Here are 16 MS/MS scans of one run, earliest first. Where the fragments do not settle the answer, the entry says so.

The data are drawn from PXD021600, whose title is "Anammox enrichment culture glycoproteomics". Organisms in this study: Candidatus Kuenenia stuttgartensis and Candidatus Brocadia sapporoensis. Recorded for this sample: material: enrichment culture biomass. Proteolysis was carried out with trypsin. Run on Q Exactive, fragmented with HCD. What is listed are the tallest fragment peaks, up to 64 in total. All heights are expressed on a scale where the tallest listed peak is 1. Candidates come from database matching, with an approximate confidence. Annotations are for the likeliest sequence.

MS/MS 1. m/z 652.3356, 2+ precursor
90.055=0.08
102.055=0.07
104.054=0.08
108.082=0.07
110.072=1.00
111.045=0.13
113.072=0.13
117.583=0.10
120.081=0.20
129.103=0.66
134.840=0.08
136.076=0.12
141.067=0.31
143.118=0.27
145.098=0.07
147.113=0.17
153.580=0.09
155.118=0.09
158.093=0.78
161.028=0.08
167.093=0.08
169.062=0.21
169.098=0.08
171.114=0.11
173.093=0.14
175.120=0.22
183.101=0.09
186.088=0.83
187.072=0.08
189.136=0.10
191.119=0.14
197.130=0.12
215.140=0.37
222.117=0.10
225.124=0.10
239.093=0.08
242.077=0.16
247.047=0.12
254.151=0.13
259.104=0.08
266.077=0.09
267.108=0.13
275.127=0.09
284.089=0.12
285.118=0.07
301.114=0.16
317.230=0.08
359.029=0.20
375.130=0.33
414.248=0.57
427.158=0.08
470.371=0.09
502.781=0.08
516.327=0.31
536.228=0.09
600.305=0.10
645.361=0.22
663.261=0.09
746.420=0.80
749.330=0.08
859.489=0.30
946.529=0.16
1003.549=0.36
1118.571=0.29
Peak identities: {"175.120": "y1 +R", "317.230": "y2 +K(+14.02)", "516.327": "y4 +AQ", "645.361": "y5 +E", "746.420": "y6 +T", "859.489": "y7 +L", "946.529": "y8 +S", "1003.549": "y9 +G", "1118.571": "y10 +D", "186.088": "b2 +NA", "301.114": "b3 +D", "169.062": "b2-NH3", "284.089": "b3-NH3", "427.158": "b5-H2O", "158.093": "a2", "102.055": "immonium E"}
Putative IDs:
1. NADGSLTEAQK(+14.02)R, probability 75%
2. NADGSLTEAQKR(+14.02), probability 10%

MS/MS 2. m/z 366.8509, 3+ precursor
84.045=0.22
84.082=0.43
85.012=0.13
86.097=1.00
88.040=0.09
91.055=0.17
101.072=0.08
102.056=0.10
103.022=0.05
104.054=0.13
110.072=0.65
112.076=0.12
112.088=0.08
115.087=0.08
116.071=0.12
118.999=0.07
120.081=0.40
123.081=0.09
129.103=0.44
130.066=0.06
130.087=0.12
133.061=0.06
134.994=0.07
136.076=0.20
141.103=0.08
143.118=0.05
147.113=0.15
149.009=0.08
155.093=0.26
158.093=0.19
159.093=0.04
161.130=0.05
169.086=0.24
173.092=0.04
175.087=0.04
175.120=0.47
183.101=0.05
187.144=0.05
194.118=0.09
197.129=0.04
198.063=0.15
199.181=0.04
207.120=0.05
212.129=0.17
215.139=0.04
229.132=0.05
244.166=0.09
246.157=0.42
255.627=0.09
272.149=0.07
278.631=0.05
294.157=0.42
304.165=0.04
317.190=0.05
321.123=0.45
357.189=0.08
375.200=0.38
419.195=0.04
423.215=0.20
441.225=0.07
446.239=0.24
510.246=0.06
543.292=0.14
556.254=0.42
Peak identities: {"175.120": "y1 +R", "246.157": "y2 +A", "375.200": "y3 +E", "446.239": "y4 +A", "543.292": "y5 +P", "272.149": "y5²⁺", "294.157": "b2 +(+27.99)-HK", "441.225": "b3 +F", "556.254": "b4 +D", "278.631": "b4²⁺", "158.093": "y1-NH3", "229.132": "y2-NH3", "357.189": "y3-H2O", "423.215": "b3-H2O", "84.045": "immonium E-H2O", "84.082": "immonium K-NH3", "88.040": "immonium D", "102.056": "immonium E", "110.072": "immonium H", "112.088": "immonium R-NH3", "120.081": "immonium F"}
Putative IDs:
1. (+27.99)-HKFDPAEAR, probability 50%
2. HK(+27.99)FDPAEAR, probability 35%
Source protein: Hydroxylamine oxidoreductase (hao, Q1PX48)

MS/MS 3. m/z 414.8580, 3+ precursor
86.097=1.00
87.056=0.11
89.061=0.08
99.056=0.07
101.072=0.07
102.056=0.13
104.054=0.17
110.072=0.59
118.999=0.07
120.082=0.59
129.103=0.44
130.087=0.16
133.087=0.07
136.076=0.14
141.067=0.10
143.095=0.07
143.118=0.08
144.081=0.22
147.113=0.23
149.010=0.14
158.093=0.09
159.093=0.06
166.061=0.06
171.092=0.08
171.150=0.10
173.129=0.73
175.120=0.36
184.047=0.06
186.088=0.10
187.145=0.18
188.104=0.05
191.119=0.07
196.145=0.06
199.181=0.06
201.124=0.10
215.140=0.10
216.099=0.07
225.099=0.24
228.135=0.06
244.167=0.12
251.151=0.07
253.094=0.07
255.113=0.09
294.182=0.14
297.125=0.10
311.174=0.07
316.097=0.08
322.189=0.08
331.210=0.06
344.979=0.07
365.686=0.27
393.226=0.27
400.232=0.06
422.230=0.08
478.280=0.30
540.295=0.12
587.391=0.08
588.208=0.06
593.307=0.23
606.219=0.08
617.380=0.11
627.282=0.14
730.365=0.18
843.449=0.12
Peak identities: none made
Putative IDs: unidentified

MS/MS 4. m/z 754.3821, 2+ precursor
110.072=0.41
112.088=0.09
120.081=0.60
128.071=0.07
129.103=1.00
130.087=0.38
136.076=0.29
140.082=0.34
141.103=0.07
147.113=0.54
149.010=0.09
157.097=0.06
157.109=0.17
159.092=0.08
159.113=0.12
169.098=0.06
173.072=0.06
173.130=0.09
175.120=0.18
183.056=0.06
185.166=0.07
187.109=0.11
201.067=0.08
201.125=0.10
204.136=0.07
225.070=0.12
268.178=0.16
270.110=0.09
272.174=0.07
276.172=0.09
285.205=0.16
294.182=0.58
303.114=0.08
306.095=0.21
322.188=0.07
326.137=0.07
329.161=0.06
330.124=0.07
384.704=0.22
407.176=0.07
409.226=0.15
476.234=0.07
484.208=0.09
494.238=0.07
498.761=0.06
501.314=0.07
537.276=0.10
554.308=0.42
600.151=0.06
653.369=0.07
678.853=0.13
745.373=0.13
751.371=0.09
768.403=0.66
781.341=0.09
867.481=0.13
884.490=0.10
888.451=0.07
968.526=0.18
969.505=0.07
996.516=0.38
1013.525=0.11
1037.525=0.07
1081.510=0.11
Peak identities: {"147.113": "y1 +K", "294.182": "y2 +F", "285.205": "b2 +RK", "554.308": "b5 +PGD", "653.369": "b6 +V", "768.403": "b7 +D", "384.704": "b7²⁺", "867.481": "b8 +V", "996.516": "b9 +E", "498.761": "b9²⁺", "129.103": "y1-H2O", "130.087": "y1-NH3", "276.172": "y2-H2O", "494.238": "y3-H2O", "268.178": "b2-NH3", "537.276": "b5-NH3", "751.371": "b7-NH3", "968.526": "a9", "745.373": "precursor-H2O²⁺", "270.110": "internal PGD", "484.208": "internal PGDVD", "112.088": "immonium R-NH3", "120.081": "immonium F", "159.092": "immonium W"}
Putative IDs:
1. RKPGDVDVEW(+31.99)FK, probability 90%
Formula: C68H102N18O21 | Calculated monoisotopic mass: 1506.7467 Da | Backbone bonds with an ion: 8 of 11

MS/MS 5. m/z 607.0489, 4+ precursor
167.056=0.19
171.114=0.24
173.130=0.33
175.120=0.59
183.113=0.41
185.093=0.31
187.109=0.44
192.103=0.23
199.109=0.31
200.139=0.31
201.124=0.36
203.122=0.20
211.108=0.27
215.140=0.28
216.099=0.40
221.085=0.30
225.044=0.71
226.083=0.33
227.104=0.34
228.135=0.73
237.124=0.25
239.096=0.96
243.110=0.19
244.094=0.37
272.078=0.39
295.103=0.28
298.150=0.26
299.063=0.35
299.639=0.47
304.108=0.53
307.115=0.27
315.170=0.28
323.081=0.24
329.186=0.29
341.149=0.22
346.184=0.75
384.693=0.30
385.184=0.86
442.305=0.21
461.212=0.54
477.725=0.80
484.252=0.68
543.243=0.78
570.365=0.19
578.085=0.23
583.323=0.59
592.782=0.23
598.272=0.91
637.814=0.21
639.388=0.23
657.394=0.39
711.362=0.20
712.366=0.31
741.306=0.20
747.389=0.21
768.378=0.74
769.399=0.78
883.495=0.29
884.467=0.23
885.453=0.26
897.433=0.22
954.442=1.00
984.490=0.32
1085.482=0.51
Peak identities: {"175.120": "y1 +R", "346.184": "y3 +NG", "461.212": "y4 +D", "598.272": "y5 +H", "299.639": "y5²⁺", "711.362": "y6 +L", "768.378": "y7 +G", "384.693": "y7²⁺", "897.433": "y8 +E", "954.442": "y9 +G", "477.725": "y9²⁺", "1085.482": "y10 +M", "543.243": "y10²⁺", "592.782": "y11²⁺ +V", "442.305": "b4", "570.365": "b5 +Q", "657.394": "b6 +S", "883.495": "b8 +PE", "639.388": "b6-H2O", "226.083": "internal GEG-H2O", "244.094": "internal GEG", "329.186": "internal SIQ", "341.149": "internal PEN", "712.366": "y6 isotope"}
Putative IDs:
1. KISIQSPENQDVMGEGLHDNGR with an M+1 precursor, probability 98%
Formula: C99H162N32O37S | Calculated monoisotopic mass: 2423.1499 Da | Backbone bonds with an ion: 14 of 21

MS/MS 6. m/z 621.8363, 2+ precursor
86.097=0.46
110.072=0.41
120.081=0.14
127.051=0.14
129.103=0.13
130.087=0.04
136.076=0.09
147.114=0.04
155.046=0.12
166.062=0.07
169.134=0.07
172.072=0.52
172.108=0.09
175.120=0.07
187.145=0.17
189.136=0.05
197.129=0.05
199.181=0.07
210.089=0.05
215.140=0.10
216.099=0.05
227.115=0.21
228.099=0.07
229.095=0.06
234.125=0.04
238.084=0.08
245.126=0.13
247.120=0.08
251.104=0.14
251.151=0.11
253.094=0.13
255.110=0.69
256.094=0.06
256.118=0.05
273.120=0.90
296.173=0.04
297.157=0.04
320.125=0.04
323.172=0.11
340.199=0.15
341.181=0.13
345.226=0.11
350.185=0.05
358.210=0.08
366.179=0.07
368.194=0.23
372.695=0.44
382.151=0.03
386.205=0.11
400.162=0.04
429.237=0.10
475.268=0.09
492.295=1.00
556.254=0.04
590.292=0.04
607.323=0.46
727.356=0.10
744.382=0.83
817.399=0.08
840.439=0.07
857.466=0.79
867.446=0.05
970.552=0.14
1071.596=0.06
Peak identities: {"189.136": "y1 +R(+14.02)", "345.226": "y3 +GV", "492.295": "y4 +F", "607.323": "y5 +D", "744.382": "y6 +H", "372.695": "y6²⁺", "857.466": "y7 +I", "429.237": "y7²⁺", "970.552": "y8 +I", "1071.596": "y9 +T", "172.072": "b2 +GN", "273.120": "b3 +T", "386.205": "b4 +I", "172.108": "y1-NH3", "475.268": "y4-NH3", "590.292": "y5-NH3", "727.356": "y6-NH3", "840.439": "y7-NH3", "155.046": "b2-NH3", "255.110": "b3-H2O", "256.094": "b3-NH3", "368.194": "b4-H2O", "245.126": "a3", "358.210": "a4", "187.145": "internal TI-CO", "197.129": "internal TI-H2O", "215.140": "internal TI", "216.099": "internal NT", "251.151": "internal IH", "253.094": "internal HD", "320.125": "internal DFG", "366.179": "internal IHD", "400.162": "internal HDF", "86.097": "immonium L/I", "110.072": "immonium H", "120.081": "immonium F"}
Putative IDs:
1. GNTIIHDFGVR(+14.02), probability 90%
Formula: C55H87N17O16 | Calculated monoisotopic mass: 1241.6517 Da | Backbone bonds with an ion: 8 of 10

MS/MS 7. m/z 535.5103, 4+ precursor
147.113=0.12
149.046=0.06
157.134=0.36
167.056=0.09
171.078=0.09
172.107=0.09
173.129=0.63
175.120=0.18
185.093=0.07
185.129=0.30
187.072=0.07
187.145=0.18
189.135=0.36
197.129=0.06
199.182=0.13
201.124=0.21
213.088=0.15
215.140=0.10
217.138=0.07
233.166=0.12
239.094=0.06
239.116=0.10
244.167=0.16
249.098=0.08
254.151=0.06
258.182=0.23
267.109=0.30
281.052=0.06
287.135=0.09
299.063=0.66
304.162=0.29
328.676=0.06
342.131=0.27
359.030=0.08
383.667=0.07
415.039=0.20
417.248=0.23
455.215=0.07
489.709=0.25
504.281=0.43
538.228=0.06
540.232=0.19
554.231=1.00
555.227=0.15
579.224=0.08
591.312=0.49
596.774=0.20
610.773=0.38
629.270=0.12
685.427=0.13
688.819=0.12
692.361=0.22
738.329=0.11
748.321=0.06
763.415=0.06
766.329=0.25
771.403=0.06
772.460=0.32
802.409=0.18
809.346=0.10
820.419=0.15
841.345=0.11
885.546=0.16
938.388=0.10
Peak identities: {"189.135": "y1 +R(+14.02)", "304.162": "y2 +D", "417.248": "y3 +L", "504.281": "y4 +S", "591.312": "y5 +S", "692.361": "y6 +T", "820.419": "y8 +GA", "267.109": "b2 +HE", "629.270": "b6", "766.329": "b7 +H", "383.667": "b7²⁺", "489.709": "b9²⁺ +PD", "554.231": "b10²⁺ +E", "610.773": "b11²⁺ +I", "688.819": "b13²⁺ +VG", "172.107": "y1-NH3", "287.135": "y2-NH3", "802.409": "y8-H2O", "249.098": "b2-H2O", "748.321": "b7-H2O", "239.116": "a2", "173.129": "internal SL-CO", "185.093": "internal PD-CO", "187.072": "internal EG", "201.124": "internal SL", "213.088": "internal PD", "342.131": "internal PDE", "455.215": "internal PDEI"}
Putative IDs:
1. HEGFTGHPDEIVGATSSLDR(+14.02), probability 50%
2. HEGFTGHPDEIVGATSSLD(+14.02)R, probability 40%

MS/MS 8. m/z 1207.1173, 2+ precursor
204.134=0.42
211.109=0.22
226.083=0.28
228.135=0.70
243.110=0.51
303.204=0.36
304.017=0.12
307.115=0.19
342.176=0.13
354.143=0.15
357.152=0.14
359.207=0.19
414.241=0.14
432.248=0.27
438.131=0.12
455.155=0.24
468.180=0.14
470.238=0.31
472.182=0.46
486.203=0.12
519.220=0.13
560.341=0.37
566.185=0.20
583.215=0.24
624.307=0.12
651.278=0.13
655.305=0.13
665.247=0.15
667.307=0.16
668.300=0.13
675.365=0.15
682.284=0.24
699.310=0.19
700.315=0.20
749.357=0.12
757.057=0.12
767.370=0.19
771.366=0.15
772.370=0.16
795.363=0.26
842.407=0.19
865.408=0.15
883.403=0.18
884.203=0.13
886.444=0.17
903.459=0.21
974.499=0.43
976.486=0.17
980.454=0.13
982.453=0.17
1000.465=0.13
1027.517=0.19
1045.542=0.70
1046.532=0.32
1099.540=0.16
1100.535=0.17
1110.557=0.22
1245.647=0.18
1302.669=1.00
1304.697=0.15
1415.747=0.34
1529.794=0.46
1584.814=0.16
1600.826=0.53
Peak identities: {"204.134": "y2 +GK", "303.204": "y3 +V", "432.248": "y4 +E", "560.341": "y5 +K", "675.365": "y6 +D", "903.459": "y8 +NN", "974.499": "y9 +A", "1045.542": "y10 +A", "1245.647": "y12 +SI", "1302.669": "y13 +G", "1415.747": "y14 +I", "1529.794": "y15 +N", "1600.826": "y16 +A", "228.135": "b2 +VQ", "342.176": "b3 +N", "470.238": "b4 +Q", "699.310": "b6 +ND", "1110.557": "b10", "414.241": "y4-H2O", "772.370": "y7-NH3", "886.444": "y8-NH3", "1027.517": "y10-H2O", "211.109": "b2-NH3", "682.284": "b6-NH3", "795.363": "b7-NH3", "865.408": "b8-H2O", "980.454": "b9-NH3", "243.110": "internal QN", "357.152": "internal NQN", "472.182": "internal NQND", "700.315": "b6 isotope"}
Putative IDs:
1. VQNQNDIANIGSIAANNDKEVGK with an M+1 precursor, probability 99%
Formula: C99H166N32O38 | Calculated monoisotopic mass: 2411.2041 Da | Backbone bonds with an ion: 17 of 22

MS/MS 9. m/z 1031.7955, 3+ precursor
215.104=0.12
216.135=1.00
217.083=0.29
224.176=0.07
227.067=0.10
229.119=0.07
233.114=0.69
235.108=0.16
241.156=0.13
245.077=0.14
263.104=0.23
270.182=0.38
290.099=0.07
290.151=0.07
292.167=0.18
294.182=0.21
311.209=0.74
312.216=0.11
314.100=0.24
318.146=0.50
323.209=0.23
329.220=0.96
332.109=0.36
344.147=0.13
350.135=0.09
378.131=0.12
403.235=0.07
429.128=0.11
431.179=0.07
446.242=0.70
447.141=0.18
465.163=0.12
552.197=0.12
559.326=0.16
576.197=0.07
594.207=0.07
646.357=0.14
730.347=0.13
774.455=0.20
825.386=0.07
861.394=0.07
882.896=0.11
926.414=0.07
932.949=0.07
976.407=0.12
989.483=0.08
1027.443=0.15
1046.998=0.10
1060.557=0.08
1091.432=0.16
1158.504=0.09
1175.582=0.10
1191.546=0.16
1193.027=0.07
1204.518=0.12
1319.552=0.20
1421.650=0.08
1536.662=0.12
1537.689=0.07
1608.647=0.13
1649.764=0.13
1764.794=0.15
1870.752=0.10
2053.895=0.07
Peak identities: {"233.114": "y2 +DV", "216.135": "b2 +SK", "329.220": "b3 +L", "646.357": "b6 +PGY", "774.455": "b7 +K", "932.949": "b16²⁺", "989.483": "b17²⁺ +L", "1046.998": "b18²⁺ +D", "1191.546": "b21²⁺ +SSD", "215.104": "y2-H2O", "344.147": "y3-H2O", "431.179": "y4-H2O", "311.209": "b3-H2O", "1421.650": "b25-H2O²⁺", "290.099": "internal DSS", "314.100": "internal DSE-H2O", "318.146": "internal PGY", "323.209": "internal KPP", "332.109": "internal DSE", "350.135": "internal SDF", "378.131": "internal DFD", "446.242": "internal PGYK", "447.141": "internal DSED", "465.163": "internal SDFD", "730.347": "internal PPKYED"}
Putative IDs:
1. SKLPGYKPPKYEDMDDLDSSDFDSEDV with an M+1 precursor, probability 90%
Formula: C134H198N30O52S | Calculated monoisotopic mass: 3091.3492 Da | Backbone bonds with an ion: 9 of 26 | Source protein: Putative septation protein SpoVG (spoVG, Q1PZC8)

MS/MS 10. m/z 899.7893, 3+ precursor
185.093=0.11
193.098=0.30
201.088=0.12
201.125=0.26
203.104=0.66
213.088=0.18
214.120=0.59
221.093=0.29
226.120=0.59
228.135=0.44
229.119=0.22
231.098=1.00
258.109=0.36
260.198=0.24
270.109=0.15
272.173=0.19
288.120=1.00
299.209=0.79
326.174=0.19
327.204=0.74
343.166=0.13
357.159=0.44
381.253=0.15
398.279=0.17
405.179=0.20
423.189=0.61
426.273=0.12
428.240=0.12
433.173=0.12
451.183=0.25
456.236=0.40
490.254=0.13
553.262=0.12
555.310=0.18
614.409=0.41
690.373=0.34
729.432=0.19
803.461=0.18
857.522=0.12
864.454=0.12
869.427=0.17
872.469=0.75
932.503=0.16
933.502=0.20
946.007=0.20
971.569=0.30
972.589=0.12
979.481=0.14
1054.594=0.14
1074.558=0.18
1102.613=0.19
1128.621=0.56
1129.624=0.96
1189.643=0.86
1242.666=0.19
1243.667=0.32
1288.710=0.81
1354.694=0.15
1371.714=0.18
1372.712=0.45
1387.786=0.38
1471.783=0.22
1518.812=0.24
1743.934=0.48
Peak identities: {"614.409": "y5", "729.432": "y6 +D", "857.522": "y7 +K", "971.569": "y8 +N", "1102.613": "y9 +M", "1189.643": "y10 +S", "1288.710": "y11 +V", "1387.786": "y12 +V", "1518.812": "y13 +M", "1743.934": "y15 +PQ", "872.469": "y15²⁺", "946.007": "y16²⁺ +F", "1074.558": "y19²⁺ +GAE", "231.098": "b2 +TE", "288.120": "b3 +G", "451.183": "b4 +Y", "213.088": "b2-H2O", "270.109": "b3-H2O", "433.173": "b4-H2O", "203.104": "a2", "423.189": "a4", "228.135": "internal VGA", "258.109": "internal GAE", "327.204": "internal NVI", "357.159": "internal PQM", "405.179": "internal GAEF", "426.273": "internal NVIV"}
Putative IDs:
1. TEGYVGAEFPQMVVSMNKDNVIVR(+14.02), probability 65%
2. TEGYVGAEFPQMVVSMNKD(+14.02)NVIVR, probability 15%
3. something unlisted, probability 20%

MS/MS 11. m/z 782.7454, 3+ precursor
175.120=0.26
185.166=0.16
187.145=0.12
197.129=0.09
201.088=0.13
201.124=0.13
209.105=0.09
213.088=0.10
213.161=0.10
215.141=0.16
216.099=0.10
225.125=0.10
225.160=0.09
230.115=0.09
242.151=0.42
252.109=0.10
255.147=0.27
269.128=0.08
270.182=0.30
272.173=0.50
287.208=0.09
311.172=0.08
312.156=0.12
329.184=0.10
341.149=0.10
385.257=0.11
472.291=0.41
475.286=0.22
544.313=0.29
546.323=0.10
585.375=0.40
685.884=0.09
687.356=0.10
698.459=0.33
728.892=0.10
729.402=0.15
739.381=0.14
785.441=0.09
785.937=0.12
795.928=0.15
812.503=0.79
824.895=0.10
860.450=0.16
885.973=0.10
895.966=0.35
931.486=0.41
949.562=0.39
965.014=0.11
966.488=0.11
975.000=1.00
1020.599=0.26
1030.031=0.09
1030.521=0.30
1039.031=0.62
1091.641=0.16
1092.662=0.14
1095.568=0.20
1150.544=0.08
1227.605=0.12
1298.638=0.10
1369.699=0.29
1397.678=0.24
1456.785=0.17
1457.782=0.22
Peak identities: none made
Putative IDs: no reliable match

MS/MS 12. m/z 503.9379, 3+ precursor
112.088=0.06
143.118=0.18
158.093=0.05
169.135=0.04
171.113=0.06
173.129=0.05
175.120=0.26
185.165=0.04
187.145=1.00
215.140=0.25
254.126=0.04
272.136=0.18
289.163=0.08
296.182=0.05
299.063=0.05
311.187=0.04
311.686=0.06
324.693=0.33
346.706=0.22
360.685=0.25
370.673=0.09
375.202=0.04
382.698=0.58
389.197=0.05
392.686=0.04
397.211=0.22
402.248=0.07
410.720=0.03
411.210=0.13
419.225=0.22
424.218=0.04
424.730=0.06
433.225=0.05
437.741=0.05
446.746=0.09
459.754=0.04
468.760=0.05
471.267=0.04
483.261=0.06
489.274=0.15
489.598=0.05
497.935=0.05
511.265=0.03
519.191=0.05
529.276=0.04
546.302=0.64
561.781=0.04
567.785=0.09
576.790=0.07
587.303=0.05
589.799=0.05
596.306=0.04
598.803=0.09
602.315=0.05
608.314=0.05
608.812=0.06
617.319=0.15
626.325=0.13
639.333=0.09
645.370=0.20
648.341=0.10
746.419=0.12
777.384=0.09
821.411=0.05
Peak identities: {"175.120": "y1 +R", "289.163": "y2 +N", "402.248": "y3 +I", "546.302": "y5 +GS", "645.370": "y6 +V", "746.419": "y7 +T", "598.803": "y11²⁺", "648.341": "y12²⁺ +V", "215.140": "b2 +TL", "158.093": "y1-NH3", "272.136": "y2-NH3", "471.267": "y4-H2O", "529.276": "y5-NH3", "589.799": "y11-H2O²⁺", "639.333": "y12-H2O²⁺", "187.145": "a2", "497.935": "precursor-H2O³⁺", "143.118": "internal VA-CO", "171.113": "internal VA", "112.088": "immonium R-NH3"}
Putative IDs:
1. TLVAILDTVGSINR + a calcium ion in place of two protons (+37.947 Da) (site open), probability 90%

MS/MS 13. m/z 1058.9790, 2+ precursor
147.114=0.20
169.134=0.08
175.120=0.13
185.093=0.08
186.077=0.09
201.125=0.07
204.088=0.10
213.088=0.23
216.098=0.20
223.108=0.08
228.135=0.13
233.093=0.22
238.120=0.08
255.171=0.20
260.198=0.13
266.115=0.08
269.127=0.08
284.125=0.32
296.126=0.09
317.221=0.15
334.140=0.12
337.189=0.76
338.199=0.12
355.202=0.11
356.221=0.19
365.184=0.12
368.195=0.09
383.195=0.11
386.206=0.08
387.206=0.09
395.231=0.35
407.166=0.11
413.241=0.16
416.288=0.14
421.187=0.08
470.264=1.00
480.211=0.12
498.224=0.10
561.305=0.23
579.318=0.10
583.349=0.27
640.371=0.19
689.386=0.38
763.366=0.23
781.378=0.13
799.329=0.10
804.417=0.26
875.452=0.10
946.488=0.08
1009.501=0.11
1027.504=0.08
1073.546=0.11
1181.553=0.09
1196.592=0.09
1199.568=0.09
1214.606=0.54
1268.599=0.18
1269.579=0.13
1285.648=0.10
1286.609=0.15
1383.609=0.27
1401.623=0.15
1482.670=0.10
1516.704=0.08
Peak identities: none made
Putative IDs: no reliable match

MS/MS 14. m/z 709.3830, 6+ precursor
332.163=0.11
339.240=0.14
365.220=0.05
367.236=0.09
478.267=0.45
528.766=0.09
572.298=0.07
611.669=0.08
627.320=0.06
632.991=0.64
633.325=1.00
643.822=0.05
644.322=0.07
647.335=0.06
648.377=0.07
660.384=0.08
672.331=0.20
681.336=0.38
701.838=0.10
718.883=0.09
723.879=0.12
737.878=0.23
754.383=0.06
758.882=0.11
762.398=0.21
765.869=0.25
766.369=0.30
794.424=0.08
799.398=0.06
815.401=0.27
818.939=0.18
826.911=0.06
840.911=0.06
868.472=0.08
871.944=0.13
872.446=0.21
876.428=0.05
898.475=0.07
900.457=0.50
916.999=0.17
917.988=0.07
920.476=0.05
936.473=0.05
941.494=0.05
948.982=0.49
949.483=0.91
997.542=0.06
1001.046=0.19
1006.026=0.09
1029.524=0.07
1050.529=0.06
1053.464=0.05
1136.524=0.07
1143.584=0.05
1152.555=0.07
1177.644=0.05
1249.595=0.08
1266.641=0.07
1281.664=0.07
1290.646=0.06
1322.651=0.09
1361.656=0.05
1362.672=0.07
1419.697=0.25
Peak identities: {"1266.641": "y10", "718.883": "y12²⁺ +GL", "762.398": "y13²⁺ +S", "818.939": "y14²⁺ +L", "868.472": "y15²⁺ +V", "916.999": "y16²⁺ +P", "611.669": "y16³⁺", "1001.046": "y18²⁺ +PA", "941.494": "b8", "528.766": "b9²⁺ +D", "1361.656": "b12 +FTG", "681.336": "b12²⁺", "737.878": "b13²⁺ +I", "794.424": "b14²⁺ +I", "643.822": "b11-H2O²⁺", "672.331": "b12-H2O²⁺", "871.944": "b16-NH3²⁺", "365.220": "internal PAPV", "644.322": "b11-H2O²⁺ isotope", "872.446": "b16-NH3²⁺ isotope"}
Putative IDs:
1. NTQHPHILDFTGIIATSTSTLPAPVLSGLNSNYRDEIKK with an M+2 precursor, probability 90%
Formula: C188H302N52O60 | Calculated monoisotopic mass: 4248.2179 Da | Backbone bonds with an ion: 12 of 38

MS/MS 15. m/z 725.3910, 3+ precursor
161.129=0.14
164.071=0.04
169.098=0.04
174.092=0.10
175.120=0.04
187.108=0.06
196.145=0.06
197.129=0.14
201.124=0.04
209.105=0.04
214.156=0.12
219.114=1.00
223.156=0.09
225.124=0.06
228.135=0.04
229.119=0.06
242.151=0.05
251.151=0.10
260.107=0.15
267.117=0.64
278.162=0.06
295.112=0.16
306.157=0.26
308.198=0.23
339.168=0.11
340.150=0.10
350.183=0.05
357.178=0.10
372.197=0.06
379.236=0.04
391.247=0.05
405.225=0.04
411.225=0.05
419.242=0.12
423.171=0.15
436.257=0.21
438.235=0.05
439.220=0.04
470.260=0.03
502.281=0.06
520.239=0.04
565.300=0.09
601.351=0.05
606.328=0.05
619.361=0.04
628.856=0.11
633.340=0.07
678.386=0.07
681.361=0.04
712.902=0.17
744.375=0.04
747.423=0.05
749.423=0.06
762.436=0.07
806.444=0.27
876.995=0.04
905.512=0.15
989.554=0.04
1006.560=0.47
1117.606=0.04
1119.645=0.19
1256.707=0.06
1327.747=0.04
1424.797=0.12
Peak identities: none made
Putative IDs: no peptide assigned

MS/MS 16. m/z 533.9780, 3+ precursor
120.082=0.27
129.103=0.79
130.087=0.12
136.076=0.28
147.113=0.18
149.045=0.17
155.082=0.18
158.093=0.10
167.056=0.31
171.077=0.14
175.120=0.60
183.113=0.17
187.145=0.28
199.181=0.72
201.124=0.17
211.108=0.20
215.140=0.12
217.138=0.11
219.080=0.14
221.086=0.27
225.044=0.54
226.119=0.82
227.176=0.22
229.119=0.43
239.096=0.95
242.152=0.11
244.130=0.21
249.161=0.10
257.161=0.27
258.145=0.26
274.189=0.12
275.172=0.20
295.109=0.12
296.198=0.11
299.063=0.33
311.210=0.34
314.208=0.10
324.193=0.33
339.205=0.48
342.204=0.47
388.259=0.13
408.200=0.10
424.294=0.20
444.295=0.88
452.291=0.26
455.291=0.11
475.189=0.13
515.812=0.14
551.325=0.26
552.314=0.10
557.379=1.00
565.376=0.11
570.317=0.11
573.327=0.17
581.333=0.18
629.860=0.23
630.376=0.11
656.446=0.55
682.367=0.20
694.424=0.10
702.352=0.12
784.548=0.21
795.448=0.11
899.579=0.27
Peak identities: {"175.120": "y1 +R", "274.189": "y2 +V", "444.295": "y4 +GL", "557.379": "y5 +L", "656.446": "y6 +V", "784.548": "y7 +K", "899.579": "y8 +D", "515.812": "y9²⁺ +M", "573.327": "y10²⁺ +D", "629.860": "y11²⁺ +L", "229.119": "b2 +(+27.99)-VT", "342.204": "b3 +I", "455.291": "b4 +L", "570.317": "b5 +D", "158.093": "y1-NH3", "257.161": "y2-NH3", "211.108": "b2-H2O", "324.193": "b3-H2O", "552.314": "b5-H2O", "201.124": "a2", "314.208": "a3", "475.189": "internal LDMD"}
Putative IDs:
1. (+27.99)-VTILDMDKVLGLVR, probability 85%
2. something unlisted, probability 15%
Formula: C71H126N18O21S | Calculated monoisotopic mass: 1598.9066 Da | Backbone bonds with an ion: 11 of 13